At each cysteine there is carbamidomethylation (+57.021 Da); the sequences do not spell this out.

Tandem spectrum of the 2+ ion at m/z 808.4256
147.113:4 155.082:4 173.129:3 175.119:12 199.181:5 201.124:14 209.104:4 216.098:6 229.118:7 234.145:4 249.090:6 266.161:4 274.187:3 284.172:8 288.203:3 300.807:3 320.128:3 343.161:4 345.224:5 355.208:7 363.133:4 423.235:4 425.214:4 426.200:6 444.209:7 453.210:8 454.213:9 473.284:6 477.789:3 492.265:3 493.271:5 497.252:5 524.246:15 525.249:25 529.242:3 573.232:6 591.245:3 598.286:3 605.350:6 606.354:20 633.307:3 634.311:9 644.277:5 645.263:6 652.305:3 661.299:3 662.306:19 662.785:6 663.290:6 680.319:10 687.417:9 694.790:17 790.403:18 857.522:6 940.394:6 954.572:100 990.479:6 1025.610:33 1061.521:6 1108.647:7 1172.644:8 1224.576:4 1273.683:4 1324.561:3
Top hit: DLNTM(+15.99)APGLTIQAVR
Probability: 99%
Monoisotopic mass: 1614.8399 Da
Share of listed intensity explained: 49%
Bond coverage: 11 of 14
From protein: Erlin-1 (Erlin1, B1WBY7)
Residues: 222-236
Order not shown by the fragments: D1-L2, G8-L9, T10-I11
Interpreted peaks: 954.57 y9; 1025.61 y10; 201.12 a2; 175.12 y1; 687.42 y6; 1172.64 y11; 229.12 b2; 1108.65 y11-CH4SO; 444.21 b4; 857.52 y8; 249.09 int. TM(+15.99); 216.10 int. NT; 573.23 b5-H2O; 426.20 b4-H2O; 473.28 y4; 345.22 y3; 644.28 b6-H2O; 155.08 int. PG; 343.16 b3; 363.13 int. NTM(+15.99); 1273.68 y12; 477.79 y9 2+; 320.13 int. TM(+15.99)A; 591.25 b5; 274.19 y2; 598.29 b6-CH4SO

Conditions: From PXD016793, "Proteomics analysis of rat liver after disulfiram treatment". Sample species: Rattus norvegicus. Liver homogenized in sodium deoxycholate buffer, reduced/alkylated (TCEP, chloroacetamide), trypsin digested, SDB-RPS StageTip cleanup; nanoLC C18 120 min gradient, Q Exactive HF-X DDA top20 HCD positive mode; MaxQuant LFQ. The sample: strain: Sprague-Dawley; material: liver; treatment: disulfiram; dose: 100 mg/kg body weight; medium: standard diet; time: 12 weeks. Protease for the digest: trypsin. Fragmentation used: HCD.